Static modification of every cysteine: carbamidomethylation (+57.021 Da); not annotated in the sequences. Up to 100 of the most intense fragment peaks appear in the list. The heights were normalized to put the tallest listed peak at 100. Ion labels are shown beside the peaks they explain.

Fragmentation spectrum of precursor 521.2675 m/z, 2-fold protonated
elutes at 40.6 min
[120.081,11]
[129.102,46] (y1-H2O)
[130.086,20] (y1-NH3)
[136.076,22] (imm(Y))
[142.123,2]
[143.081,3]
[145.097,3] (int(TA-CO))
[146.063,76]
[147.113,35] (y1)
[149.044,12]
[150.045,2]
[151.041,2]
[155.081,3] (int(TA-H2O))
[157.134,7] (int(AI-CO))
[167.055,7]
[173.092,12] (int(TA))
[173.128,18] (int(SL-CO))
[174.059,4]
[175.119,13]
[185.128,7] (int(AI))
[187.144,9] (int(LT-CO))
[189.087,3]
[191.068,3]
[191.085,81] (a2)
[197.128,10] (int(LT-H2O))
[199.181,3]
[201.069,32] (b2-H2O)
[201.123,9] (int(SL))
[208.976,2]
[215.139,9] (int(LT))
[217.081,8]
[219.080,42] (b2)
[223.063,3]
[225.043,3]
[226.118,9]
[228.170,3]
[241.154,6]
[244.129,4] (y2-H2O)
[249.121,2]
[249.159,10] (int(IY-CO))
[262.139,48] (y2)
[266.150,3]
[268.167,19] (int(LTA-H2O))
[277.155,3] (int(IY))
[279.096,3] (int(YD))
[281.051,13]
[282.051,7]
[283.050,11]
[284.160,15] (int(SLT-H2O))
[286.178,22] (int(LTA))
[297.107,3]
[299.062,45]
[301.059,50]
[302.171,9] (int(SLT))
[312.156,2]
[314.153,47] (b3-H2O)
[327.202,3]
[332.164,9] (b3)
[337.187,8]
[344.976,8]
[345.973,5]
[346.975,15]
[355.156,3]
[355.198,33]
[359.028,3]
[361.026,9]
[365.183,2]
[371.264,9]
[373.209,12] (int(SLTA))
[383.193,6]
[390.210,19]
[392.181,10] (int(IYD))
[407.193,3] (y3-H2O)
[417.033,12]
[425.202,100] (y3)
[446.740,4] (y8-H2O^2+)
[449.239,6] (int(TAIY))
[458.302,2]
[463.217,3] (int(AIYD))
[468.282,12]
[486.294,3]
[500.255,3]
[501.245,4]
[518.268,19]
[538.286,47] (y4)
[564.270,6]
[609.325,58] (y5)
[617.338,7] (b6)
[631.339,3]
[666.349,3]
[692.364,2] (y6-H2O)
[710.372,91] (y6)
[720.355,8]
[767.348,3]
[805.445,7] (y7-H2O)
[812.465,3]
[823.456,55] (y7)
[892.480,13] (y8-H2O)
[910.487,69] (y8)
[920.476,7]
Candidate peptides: {"MSLTAIYDK": "99%"}
Mods: none; Molecular formula: C46H76N10O15S; Theoretical neutral mass: 1040.5212 Da; Precursor mass error: -0.8 ppm; Cleavages seen: 8 of 8; Protein: Very large A-kinase anchor protein (CRYBG3, Q68DQ2); Residues: 1965-1973; Precursor neutral mass: 1040.520 Da

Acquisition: The sample material stems from Homo sapiens. Digestion of the proteins employed trypsin. MS2 fragmentation method: HCD.